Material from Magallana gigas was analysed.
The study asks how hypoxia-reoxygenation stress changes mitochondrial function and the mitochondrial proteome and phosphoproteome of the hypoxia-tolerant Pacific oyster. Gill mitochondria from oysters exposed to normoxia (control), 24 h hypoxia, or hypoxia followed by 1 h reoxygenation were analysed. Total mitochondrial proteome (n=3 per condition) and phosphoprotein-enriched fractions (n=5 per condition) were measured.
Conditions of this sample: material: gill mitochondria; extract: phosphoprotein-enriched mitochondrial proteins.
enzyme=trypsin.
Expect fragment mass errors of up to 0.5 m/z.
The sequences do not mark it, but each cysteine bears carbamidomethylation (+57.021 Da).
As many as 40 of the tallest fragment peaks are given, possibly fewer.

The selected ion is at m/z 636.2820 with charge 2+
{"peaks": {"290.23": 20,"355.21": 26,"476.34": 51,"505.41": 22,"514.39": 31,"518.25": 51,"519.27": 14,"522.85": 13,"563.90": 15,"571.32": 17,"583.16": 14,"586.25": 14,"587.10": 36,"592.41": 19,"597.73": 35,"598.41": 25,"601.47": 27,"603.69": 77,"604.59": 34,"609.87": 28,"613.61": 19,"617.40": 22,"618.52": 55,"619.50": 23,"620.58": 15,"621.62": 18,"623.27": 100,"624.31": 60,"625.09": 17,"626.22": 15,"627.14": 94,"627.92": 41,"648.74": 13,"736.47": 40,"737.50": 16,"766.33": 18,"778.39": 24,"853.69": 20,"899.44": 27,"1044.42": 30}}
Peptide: EDQYIM[+15.9949]SVDR [very strong, 99%]
Molecular formula: C52H82N14O21S; Bond coverage: 6 of 9; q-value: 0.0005; Precursor neutral mass: 1270.549 Da; Order taken from the database: E1-D2, S7-V8, D9-R10
Peak identities: 623.27 [y5] | 627.14 [p-H2O^2+] | 476.34 [y4] | 518.25 [b4-H2O] | 736.47 [y6] | 514.39 [y8^2+] | 899.44 [y7] | 355.21 [b3-H2O] | 778.39 [b6-H2O] | 505.41 [y8-H2O^2+] | 290.23 [y2] | 737.50 [y6 13C]